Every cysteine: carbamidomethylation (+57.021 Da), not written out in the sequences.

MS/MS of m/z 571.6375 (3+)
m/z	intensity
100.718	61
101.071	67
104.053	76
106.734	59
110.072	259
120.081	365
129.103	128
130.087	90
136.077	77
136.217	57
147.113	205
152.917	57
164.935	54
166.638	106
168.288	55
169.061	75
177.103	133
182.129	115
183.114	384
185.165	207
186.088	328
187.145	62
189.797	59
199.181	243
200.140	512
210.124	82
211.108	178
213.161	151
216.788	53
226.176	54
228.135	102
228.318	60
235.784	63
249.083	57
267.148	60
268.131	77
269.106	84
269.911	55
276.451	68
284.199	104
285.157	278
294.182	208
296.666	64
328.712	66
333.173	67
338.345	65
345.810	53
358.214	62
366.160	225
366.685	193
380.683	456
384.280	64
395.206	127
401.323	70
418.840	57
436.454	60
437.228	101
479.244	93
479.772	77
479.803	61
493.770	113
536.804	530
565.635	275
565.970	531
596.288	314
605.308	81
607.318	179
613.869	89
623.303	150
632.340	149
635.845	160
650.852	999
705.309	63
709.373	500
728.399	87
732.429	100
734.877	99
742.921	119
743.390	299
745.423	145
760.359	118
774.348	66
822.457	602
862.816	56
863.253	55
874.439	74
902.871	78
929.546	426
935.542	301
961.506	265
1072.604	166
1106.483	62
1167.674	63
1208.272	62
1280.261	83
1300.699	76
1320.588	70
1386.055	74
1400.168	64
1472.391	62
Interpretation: QVGQPMHIIIGNMFK
Conf.: firm, 99%
Modified residues: none
Formula: C77H125N21O19S2
Calculated mass: 1711.8902 Da
Intensity explained: 62%
Bond coverage: 10 of 14
Source protein: Aryl-hydrocarbon-interacting protein-like 1 (AIPL1, Q9NZN9)
Protein positions: 54-68
Measured neutral mass: 1711.891 Da
Order taken from the database: Q1-V2, P5-M6, G11-M13
Peak annotations:
* 650.852 = y11++
* 822.457 = y7
* 565.970 = prec-NH3+++
* 536.804 = y9++
* 200.140 = a2
* 709.373 = y6
* 380.683 = b7-H2O++
* 120.081 = immonium F
* 186.088 = int. GQ
* 596.288 = y5
* 935.542 = y8
* 743.390 = y13++
* 285.157 = b3
* 565.635 = prec-H2O+++
* 110.072 = immonium H
* 366.160 = int. PMH
* 294.182 = y2
* 147.113 = y1
* 211.108 = b2-NH3
* 1072.604 = y9
* 635.845 = b12-H2O++
* 623.303 = b6-H2O
* 129.103 = y1-H2O
* 395.206 = b4-H2O
* 760.359 = b7-H2O
* 493.770 = b9-H2O++
* 284.199 = int. IIG
* 228.135 = b2
* 437.228 = b8-H2O++
* 734.877 = y13-NH3++
* 479.244 = int. PMHI
* 130.087 = y1-NH3
* 269.106 = int. MH
* 210.124 = b2-H2O
* 268.131 = b3-NH3
* 104.053 = immonium M
* 1300.699 = y11
* 101.071 = a1
* 267.148 = b3-H2O

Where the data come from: Taxon: Homo sapiens. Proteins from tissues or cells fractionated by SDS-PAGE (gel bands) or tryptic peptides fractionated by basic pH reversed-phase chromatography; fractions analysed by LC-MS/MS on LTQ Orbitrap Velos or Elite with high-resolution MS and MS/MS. Experimental condition: clinical group: histologically normal; time: adult; material: retina; extract: SDS-PAGE gel protein fractionation; method: gel fractionation, LTQ Orbitrap Velos; fraction: 19. The peptides result from digestion with trypsin. Spectra were acquired by HCD fragmentation.